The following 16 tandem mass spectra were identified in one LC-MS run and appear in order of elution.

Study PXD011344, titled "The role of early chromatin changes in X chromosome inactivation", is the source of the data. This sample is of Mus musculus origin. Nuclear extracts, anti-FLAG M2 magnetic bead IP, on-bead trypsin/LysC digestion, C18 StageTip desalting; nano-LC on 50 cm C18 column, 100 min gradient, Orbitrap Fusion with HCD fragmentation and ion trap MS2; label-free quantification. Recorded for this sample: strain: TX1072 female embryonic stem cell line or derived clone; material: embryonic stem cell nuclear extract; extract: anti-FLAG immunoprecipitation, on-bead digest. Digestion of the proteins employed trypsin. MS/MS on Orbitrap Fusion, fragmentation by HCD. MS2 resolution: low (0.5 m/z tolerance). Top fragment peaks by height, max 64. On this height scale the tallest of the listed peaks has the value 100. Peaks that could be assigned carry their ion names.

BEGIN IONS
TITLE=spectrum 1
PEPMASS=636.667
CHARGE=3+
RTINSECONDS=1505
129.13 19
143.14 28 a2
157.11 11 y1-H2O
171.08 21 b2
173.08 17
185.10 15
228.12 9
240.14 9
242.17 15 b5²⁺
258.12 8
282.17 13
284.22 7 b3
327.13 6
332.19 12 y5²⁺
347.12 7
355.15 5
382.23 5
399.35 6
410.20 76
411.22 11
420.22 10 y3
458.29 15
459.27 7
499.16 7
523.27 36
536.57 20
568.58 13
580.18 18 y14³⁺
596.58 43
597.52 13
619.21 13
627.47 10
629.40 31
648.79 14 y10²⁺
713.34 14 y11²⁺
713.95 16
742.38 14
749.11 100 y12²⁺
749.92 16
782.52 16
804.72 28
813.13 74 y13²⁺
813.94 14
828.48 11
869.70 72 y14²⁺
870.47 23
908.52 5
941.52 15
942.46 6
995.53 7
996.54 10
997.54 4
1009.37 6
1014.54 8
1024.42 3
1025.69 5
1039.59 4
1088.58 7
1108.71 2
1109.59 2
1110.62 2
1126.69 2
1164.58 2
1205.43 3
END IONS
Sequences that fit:
  AVLQAEVQHLRQDNMR [99%]
PTMs: none
Cleavages seen: 7 of 15
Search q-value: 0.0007
Organism: Mus musculus
Stretches of unproven order: A1-V2, V7-R11, Q12-D13, N14-R16

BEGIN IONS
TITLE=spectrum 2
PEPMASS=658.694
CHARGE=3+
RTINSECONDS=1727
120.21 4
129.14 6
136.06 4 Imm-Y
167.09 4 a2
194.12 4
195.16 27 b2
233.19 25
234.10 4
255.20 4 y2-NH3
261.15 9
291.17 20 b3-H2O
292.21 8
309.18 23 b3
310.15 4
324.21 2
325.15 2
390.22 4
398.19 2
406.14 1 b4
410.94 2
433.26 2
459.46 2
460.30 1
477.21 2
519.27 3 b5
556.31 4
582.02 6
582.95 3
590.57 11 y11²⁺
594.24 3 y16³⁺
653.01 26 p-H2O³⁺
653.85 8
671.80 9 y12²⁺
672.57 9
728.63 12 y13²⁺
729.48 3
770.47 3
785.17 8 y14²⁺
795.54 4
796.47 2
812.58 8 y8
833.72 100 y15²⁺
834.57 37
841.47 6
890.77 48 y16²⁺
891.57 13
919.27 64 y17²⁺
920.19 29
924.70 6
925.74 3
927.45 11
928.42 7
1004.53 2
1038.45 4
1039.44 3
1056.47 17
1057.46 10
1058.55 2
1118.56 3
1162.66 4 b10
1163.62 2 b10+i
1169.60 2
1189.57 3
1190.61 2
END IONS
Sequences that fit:
  HGNPLLYPNRPSVGTVPR [90%]
PTMs: none
Cleavages seen: 8 of 17
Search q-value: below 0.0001
Organism: Mus musculus
Stretches of unproven order: P8-R10, P11-R18

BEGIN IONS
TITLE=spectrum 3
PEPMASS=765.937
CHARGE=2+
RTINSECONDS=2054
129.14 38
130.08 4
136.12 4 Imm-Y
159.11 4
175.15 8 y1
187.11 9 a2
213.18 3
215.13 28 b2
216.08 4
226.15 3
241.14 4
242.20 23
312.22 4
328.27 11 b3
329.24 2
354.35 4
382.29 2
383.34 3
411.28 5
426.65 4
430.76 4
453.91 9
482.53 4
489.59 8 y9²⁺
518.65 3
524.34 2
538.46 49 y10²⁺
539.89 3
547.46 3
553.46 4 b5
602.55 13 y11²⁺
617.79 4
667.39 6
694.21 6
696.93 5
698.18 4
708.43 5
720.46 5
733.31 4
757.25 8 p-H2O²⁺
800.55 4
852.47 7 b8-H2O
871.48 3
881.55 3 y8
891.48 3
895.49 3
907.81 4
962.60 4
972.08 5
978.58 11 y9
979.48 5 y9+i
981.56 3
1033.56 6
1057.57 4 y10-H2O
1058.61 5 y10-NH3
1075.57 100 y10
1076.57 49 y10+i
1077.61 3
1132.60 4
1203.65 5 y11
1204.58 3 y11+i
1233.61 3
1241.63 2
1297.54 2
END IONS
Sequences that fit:
  TLLKPPGYTGNLTR [99%]
PTMs: none
Cleavages seen: 6 of 13
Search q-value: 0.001
Organism: Mus musculus
Stretches of unproven order: T1-L2, G7-T13

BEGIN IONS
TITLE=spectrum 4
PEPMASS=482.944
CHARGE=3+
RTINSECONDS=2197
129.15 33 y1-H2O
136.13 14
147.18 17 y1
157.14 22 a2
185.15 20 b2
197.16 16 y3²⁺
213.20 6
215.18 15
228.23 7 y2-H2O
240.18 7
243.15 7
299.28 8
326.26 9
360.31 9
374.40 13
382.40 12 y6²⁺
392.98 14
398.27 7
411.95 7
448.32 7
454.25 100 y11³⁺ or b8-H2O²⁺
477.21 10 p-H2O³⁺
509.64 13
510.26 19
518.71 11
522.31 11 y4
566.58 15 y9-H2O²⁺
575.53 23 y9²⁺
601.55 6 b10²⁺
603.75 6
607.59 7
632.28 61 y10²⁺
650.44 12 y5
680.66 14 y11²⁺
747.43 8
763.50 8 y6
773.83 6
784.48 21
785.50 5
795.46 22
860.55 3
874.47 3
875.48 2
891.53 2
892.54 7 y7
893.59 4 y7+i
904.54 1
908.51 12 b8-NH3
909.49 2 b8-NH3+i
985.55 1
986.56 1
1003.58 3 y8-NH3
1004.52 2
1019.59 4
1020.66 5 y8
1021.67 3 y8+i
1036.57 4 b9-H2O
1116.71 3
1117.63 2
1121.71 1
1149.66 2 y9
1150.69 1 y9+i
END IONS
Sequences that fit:
  SPIEKELKEFVK [99%]
PTMs: none
Cleavages seen: 11 of 11
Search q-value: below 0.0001
Organism: Mus musculus
Stretches of unproven order: none

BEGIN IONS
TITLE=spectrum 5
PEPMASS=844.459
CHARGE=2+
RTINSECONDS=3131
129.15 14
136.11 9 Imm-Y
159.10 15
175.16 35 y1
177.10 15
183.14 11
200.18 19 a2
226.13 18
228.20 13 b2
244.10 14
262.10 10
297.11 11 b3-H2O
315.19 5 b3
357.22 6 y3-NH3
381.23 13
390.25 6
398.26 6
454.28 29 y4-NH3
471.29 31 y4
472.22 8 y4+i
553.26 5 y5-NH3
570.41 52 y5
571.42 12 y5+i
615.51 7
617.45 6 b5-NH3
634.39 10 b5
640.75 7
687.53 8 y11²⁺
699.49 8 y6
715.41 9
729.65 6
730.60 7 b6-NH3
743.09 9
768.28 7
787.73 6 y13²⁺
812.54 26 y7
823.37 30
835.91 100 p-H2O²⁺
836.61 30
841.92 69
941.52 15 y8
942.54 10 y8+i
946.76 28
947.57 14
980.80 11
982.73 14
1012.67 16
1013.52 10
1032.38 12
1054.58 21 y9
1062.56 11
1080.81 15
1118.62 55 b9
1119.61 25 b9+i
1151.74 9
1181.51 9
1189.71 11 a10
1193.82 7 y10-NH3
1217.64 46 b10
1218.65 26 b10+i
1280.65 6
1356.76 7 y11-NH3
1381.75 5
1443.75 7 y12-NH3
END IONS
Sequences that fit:
  NLSYRLELEVPQAR [99%]
PTMs: none
Cleavages seen: 10 of 13
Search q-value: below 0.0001
Organism: Mus musculus
Stretches of unproven order: Y4-R5, P11-A13

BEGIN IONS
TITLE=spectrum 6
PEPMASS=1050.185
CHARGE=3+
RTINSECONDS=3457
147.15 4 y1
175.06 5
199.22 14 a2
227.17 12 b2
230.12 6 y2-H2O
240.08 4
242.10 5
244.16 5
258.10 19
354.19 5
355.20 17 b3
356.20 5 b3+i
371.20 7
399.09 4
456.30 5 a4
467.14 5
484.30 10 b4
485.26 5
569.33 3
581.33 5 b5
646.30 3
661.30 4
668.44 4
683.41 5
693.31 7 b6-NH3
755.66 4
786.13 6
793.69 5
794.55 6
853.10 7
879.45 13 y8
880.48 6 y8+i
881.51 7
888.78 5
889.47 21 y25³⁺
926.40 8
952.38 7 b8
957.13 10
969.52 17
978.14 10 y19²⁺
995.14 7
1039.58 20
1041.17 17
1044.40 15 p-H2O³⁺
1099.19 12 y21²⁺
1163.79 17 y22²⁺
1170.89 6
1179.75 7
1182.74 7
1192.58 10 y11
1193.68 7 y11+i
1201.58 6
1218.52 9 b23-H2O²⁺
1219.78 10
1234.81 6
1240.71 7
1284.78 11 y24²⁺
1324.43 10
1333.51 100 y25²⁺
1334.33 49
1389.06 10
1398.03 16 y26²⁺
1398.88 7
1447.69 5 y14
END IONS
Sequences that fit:
  LLQEPELELEAAVEHPSAPSEPSCSKETK [90%]
PTMs: none
Cleavages seen: 11 of 28
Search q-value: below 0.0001
Organism: Mus musculus
Stretches of unproven order: E6-L7, L9-E10, A11-H15, P16-A18, P19-E21, P22-T28

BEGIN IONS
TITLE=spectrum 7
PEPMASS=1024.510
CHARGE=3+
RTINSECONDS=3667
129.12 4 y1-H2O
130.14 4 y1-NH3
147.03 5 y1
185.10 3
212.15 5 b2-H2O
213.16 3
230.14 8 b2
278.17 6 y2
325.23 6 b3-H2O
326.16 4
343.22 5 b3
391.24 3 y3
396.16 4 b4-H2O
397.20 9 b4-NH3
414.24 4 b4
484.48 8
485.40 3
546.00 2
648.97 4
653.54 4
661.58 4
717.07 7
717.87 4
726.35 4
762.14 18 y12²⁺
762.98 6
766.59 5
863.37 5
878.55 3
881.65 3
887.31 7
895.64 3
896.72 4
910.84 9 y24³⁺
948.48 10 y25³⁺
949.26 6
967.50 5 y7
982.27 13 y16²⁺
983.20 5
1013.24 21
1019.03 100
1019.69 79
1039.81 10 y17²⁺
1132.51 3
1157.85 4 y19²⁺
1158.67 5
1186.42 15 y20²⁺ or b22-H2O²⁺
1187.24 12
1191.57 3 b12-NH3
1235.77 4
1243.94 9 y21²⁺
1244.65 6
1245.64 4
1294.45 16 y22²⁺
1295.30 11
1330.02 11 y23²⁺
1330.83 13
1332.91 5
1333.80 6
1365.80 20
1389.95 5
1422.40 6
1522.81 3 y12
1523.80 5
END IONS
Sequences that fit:
  QTLAATDGHVDVNQVPETLDRQYELMK [99%]
PTMs: none
Cleavages seen: 13 of 26
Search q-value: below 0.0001
Organism: Mus musculus
Stretches of unproven order: Q1-T2, D7-G8, H9-V10, V12-V15, P16-D20, R21-E24

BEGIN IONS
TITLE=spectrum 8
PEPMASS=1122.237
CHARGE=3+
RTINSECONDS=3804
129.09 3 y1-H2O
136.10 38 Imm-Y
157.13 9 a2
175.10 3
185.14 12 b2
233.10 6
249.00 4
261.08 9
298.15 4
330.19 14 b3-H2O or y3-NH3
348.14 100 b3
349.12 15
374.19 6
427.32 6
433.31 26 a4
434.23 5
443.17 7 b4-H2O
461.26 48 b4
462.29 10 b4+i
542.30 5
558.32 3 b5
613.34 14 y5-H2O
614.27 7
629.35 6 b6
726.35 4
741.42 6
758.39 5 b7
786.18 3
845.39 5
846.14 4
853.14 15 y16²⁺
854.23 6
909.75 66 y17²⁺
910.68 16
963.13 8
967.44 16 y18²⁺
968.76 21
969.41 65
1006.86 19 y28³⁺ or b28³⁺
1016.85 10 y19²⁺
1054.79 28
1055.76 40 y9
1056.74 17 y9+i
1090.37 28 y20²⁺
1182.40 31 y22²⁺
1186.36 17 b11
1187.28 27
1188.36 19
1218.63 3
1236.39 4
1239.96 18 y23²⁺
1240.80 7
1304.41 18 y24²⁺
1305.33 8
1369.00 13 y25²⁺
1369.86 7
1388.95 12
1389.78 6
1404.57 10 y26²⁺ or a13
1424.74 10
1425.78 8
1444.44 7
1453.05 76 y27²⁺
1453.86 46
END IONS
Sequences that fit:
  SPYLPAEEDALFVDLPGGPRGQQAQPQRAEK [99%]
PTMs: none
Cleavages seen: 14 of 30
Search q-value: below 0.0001
Organism: Mus musculus
Stretches of unproven order: S1-P2, A10-L11, P16-Q22, Q23-K31

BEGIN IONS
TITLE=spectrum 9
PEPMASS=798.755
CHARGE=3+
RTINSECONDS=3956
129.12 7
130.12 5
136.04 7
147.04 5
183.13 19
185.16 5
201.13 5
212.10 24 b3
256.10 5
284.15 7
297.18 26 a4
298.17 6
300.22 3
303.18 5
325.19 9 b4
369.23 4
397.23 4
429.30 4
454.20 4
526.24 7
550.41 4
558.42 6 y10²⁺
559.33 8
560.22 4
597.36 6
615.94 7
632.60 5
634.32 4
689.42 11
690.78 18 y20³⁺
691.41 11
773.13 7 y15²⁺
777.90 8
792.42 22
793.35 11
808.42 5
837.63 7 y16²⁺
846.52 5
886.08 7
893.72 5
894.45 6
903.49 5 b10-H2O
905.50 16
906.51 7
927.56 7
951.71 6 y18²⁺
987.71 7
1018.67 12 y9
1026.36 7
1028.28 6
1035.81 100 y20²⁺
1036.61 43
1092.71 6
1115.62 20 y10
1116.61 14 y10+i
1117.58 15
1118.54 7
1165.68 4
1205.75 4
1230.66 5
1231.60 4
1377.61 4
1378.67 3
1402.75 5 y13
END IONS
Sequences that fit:
  GGPIPADLEAASSLPSSKEVAELR [90%]
PTMs: none
Cleavages seen: 8 of 23
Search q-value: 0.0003
Organism: Mus musculus
Stretches of unproven order: G1-P3, P5-A6, D7-L8, S12-L14, S16-R24

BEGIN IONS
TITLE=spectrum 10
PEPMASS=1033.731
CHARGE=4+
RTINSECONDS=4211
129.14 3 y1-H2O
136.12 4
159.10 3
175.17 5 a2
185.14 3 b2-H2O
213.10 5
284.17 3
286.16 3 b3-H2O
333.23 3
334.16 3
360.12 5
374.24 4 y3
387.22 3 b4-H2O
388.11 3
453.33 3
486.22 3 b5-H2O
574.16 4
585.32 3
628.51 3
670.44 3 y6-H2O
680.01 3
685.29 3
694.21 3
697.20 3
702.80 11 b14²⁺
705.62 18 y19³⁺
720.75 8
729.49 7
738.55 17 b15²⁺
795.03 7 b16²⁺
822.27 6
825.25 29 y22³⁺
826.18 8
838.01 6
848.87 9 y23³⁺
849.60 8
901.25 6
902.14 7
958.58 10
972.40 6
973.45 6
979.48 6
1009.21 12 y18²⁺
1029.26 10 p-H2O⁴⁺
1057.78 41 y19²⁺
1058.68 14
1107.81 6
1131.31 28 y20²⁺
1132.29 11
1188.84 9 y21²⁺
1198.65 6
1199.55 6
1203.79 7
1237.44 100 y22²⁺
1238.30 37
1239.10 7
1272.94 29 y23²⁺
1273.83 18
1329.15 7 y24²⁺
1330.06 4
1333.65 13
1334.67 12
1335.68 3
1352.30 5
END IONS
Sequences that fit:
  SDTTVESSHSGSNDAIAPDFPPQMLGTRDDDLSNTVNIK [90%]
PTMs: none
Cleavages seen: 9 of 38
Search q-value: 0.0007
Organism: Mus musculus
Stretches of unproven order: S1-D14, P22-V36, N37-K39

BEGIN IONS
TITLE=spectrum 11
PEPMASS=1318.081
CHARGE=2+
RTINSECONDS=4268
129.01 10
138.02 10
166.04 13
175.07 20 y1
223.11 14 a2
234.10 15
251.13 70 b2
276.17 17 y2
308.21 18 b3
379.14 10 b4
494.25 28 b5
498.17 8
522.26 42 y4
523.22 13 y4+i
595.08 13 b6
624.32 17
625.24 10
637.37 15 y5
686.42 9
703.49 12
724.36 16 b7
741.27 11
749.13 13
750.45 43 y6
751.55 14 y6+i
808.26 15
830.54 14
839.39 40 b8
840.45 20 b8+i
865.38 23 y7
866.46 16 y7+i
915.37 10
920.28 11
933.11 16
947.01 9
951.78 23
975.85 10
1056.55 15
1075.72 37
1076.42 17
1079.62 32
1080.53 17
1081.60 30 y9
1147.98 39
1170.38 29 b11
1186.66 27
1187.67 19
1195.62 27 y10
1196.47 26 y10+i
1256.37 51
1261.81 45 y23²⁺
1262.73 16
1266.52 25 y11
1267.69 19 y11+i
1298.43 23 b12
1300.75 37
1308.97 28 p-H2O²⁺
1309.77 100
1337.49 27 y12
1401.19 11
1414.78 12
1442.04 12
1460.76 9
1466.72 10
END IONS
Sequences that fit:
  LHGADTEDSEDQAANCLDLDFVTR [99%]
PTMs: none
Cleavages seen: 19 of 23
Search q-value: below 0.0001
Organism: Mus musculus
Stretches of unproven order: S9-D11, C16-L17, F21-V22

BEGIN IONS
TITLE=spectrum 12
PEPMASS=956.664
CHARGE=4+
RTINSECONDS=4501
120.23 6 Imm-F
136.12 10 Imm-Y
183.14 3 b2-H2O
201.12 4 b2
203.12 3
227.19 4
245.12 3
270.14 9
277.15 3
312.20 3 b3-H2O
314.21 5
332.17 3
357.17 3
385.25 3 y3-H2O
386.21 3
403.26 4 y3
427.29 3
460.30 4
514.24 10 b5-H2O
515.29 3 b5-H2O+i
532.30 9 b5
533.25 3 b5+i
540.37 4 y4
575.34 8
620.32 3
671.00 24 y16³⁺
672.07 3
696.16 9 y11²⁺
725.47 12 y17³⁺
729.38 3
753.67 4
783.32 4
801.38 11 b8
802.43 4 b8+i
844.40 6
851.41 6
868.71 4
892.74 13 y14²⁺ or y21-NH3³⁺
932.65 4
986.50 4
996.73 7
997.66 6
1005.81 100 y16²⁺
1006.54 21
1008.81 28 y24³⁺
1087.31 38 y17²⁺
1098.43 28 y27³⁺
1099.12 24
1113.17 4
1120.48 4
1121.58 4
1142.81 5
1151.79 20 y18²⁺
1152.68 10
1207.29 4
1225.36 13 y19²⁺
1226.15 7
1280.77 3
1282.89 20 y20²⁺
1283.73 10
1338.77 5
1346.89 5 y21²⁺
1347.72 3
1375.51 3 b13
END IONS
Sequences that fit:
  EAEDSPGDPSFQDFEYPEYDDYRAEAFLHQQK [90%]
PTMs: none
Cleavages seen: 12 of 31
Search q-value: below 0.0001
Organism: Mus musculus
Stretches of unproven order: E1-A2, E3-S5, P6-D8, P9-F11, P17-D21, Y22-L28, Q30-K32

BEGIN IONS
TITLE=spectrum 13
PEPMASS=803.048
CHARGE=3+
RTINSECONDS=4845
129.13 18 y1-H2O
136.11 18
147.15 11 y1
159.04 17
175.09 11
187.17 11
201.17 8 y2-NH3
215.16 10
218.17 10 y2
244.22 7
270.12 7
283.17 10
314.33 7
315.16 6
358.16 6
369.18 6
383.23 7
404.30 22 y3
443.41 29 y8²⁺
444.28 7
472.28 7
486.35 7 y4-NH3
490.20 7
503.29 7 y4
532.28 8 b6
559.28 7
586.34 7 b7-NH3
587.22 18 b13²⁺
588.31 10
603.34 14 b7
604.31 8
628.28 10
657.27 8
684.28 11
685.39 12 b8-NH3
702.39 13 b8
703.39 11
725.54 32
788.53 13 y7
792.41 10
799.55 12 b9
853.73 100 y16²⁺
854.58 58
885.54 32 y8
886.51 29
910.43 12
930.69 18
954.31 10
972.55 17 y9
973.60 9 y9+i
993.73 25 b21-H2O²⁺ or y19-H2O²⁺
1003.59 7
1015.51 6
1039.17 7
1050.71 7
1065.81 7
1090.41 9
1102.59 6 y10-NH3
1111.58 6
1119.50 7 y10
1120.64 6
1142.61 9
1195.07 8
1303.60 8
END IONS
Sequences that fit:
  ASSSAQAVPPSSCDFSPGDLVWAK [99%]
PTMs: none
Cleavages seen: 13 of 23
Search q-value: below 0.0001
Organism: Mus musculus
Stretches of unproven order: A1-Q6, P10-C13, G18-L20

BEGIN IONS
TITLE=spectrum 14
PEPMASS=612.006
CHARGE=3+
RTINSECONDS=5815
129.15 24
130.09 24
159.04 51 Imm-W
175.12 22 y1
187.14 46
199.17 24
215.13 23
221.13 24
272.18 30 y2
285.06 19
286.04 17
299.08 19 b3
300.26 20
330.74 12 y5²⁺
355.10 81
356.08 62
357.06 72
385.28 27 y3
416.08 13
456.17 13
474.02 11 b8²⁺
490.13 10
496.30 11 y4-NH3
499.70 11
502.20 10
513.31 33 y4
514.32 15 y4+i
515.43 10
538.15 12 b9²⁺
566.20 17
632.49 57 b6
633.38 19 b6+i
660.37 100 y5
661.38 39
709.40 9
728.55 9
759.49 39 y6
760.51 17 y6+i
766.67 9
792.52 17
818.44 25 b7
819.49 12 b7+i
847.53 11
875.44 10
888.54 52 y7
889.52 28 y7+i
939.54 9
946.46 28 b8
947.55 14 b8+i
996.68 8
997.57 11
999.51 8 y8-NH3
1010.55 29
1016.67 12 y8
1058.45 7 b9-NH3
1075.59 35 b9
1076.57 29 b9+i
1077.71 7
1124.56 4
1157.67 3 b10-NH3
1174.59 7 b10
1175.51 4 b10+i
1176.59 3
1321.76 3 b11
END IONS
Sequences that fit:
  KGLFSVWQEVFQLPR [99%]
PTMs: none
Cleavages seen: 10 of 14
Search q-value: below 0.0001
Organism: Mus musculus
Stretches of unproven order: K1-L3, F4-V6

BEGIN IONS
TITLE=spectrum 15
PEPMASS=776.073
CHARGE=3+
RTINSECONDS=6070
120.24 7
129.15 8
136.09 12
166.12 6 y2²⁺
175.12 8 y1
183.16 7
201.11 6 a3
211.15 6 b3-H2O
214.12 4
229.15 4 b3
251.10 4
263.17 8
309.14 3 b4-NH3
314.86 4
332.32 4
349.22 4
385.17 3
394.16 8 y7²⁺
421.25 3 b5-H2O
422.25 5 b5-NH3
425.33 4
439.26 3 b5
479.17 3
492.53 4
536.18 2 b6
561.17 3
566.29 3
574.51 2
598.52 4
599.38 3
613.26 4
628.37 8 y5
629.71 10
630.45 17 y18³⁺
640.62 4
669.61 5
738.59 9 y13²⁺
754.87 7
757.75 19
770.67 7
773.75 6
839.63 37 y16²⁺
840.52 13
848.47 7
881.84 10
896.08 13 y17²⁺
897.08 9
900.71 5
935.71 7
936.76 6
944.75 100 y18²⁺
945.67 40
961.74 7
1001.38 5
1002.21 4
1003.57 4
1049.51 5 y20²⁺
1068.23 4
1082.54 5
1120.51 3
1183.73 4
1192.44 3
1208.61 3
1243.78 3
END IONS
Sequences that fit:
  GNGPLPLGGSGLMEEMSALLARR [90%]
PTMs: none
Cleavages seen: 9 of 22
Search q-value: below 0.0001
Organism: Mus musculus
Stretches of unproven order: G1-G3, P4-L5, G8-S10, G11-M16, S17-A18, L19-A21

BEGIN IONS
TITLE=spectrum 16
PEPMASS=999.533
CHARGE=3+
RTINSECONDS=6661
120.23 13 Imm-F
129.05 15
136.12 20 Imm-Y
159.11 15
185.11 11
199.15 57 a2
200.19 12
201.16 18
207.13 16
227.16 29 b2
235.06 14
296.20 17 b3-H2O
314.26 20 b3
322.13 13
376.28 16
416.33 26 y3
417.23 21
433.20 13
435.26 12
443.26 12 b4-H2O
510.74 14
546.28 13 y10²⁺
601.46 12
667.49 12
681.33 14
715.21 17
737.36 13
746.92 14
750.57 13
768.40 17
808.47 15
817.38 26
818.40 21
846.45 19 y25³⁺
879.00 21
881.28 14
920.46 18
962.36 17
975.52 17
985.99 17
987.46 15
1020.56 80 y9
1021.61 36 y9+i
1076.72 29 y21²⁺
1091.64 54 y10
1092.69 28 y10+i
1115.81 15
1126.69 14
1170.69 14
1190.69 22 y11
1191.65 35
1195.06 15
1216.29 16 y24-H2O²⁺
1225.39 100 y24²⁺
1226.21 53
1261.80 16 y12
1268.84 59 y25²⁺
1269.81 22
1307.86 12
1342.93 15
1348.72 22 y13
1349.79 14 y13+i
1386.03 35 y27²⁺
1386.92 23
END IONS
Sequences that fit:
  LISFSPTVNTSVSIMASAVAPTYAGDLRK [90%]
PTMs: none
Cleavages seen: 11 of 28
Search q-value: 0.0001
Organism: Mus musculus
Stretches of unproven order: P6-V8, N9-A16, P21-D26, L27-K29